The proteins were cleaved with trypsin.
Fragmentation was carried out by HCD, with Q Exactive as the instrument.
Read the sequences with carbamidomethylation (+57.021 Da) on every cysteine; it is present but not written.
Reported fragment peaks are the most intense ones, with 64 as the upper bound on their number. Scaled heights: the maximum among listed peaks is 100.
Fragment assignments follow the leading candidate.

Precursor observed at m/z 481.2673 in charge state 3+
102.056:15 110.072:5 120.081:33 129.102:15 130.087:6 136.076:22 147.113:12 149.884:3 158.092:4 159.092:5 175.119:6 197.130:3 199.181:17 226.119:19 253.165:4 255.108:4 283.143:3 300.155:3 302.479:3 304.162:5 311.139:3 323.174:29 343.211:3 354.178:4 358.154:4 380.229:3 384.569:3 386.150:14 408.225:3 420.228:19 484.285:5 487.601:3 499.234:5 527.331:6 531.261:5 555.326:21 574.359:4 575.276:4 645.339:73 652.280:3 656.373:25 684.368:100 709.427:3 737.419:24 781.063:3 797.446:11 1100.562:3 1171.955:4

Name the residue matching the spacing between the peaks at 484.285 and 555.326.
Difference 71.041, in line with alanine (A) (residue mass 71.037).

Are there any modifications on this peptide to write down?
None.

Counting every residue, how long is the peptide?
Its length is 12 residues.

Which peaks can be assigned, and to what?
y1 +K	147.113
y3 +CL	420.228
y5 +PQ	645.339
y5(2+)	323.174
b4	484.285
b5 +A	555.326
b6 +E	684.368
b7 +L	797.446
y1-18	129.102
y1-17	130.087
y4-17	531.261
b2-17	255.108
b3-17	354.178
a3	343.211
a5	527.331
a6	656.373
internal PQ	226.119
internal PQC	386.150
internal LPQC	499.234
imm E	102.056

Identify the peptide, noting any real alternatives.
DRVLAELPQCLK
How sure: 99%

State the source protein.
Ras-related protein Rab-34 (Rab34, Q64008), residues 10 to 21 (other genes whose proteins hold it: 1).

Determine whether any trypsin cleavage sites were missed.
1 skipped, after R2.

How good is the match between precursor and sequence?
The calculated m/z equals 481.2659; accordingly, the error equals +2.9 ppm.

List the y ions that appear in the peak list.
y1, y3 and y5.